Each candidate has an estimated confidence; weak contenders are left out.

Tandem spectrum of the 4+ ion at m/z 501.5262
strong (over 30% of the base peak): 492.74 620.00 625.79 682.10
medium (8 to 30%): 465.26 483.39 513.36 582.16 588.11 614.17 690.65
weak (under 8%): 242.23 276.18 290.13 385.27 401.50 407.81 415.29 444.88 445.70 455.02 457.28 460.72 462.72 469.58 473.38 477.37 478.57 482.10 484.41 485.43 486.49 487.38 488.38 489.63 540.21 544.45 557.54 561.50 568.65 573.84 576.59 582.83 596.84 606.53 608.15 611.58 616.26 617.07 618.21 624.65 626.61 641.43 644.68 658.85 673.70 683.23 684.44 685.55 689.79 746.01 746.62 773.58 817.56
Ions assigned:
385.27 y3
513.36 y4
641.43 y5
588.11 y14³⁺
242.23 b3
682.10 b12²⁺
620.00 y15-H2O³⁺
625.79 b11²⁺ or y15³⁺
Candidate peptides:
* GAILEDK(+8.01)YHTLIQQTEK(+8.01): 95%
Modified residues: a heavy SILAC label on K7 and a heavy SILAC label on K17 | Theoretical neutral mass: 2002.0706 Da | Precursor mass error: +2.5 ppm | Intensity explained: 47% | Backbone bonds with an ion: 4 of 16 | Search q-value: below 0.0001 | From protein: Uncharacterized protein (NWMN_2348, A0A0H3KAA6) | Taxon: Staphylococcus aureus | Measured neutral mass: 2002.076 Da | Stretches of unproven order: G1-I3, L4-I12, T15-K17

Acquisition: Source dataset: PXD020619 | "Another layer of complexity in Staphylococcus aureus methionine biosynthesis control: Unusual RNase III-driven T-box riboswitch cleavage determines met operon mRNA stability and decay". Organism: Staphylococcus aureus subsp. aureus str. Newman. The study examines how a T-box riboswitch and RNase III/RNase J-mediated RNA decay control the methionine biosynthesis operon metICFE-mdh in Staphylococcus aureus. For proteomics, bacteria grown in chemically defined medium without methionine were given methionine and sampled over time, both for label-free protein quantification and for protein half-life determination by a SILAC-style heavy/light arginine and lysine medium switch. Cleavage enzyme: trypsin. Method used for fragmentation: CID. Expect fragment mass errors of up to 0.5 m/z.